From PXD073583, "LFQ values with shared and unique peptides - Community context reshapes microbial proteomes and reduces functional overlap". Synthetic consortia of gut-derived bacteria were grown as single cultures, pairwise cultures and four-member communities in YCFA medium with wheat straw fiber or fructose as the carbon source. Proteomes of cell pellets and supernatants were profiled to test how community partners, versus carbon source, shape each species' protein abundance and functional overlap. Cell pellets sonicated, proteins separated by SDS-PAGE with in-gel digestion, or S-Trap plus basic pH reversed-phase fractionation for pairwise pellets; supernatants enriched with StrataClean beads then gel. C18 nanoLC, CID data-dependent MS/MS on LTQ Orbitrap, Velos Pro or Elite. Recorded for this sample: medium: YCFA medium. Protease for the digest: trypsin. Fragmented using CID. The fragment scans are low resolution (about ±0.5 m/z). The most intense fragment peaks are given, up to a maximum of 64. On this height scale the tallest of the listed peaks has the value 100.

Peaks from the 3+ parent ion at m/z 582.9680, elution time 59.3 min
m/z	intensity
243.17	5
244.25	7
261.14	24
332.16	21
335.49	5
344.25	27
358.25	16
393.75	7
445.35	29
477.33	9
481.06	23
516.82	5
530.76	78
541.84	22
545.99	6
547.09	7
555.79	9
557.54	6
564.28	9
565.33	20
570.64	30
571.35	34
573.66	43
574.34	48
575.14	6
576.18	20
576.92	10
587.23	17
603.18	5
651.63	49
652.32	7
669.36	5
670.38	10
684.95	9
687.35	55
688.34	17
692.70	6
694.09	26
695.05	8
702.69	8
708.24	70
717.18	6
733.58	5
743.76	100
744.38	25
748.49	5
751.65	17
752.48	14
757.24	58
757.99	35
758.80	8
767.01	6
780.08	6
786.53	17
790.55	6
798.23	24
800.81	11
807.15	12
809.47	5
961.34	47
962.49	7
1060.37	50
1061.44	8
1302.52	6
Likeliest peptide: LPTDQNEYVLEIANK
Confidence: confident, 99%
Alternatives: none close
Elemental formula: C77H123N19O27; Calculated mass: 1745.8836 Da; Backbone bonds with an ion: 8 of 14; Source protein: Uncharacterized protein (SAMN02745229_04058, A0A1M6GAR0); Taxon: Butyrivibrio fibrisolvens; Residues the ladder does not order: L1-E7
Labelled peaks:
m/z 743.76: b13^2+
m/z 530.76: b9^2+
m/z 708.24: b12^2+
m/z 687.35: y6
m/z 1060.37: b9
m/z 651.63: b11^2+
m/z 574.34: y5
m/z 961.34: b8
m/z 445.35: y4
m/z 344.25: y6^2+
m/z 261.14: y2
m/z 798.23: b7
m/z 481.06: b8^2+
m/z 332.16: y3
m/z 688.34: y6 isotope
m/z 786.53: y7
m/z 587.23: b10^2+
m/z 800.81: b14^2+
m/z 670.38: y6-NH3
m/z 576.92: precursor-H2O^3+
m/z 1061.44: b9 isotope
m/z 393.75: y7^2+
m/z 962.49: b8 isotope
m/z 1302.52: b11
m/z 243.17: y2-H2O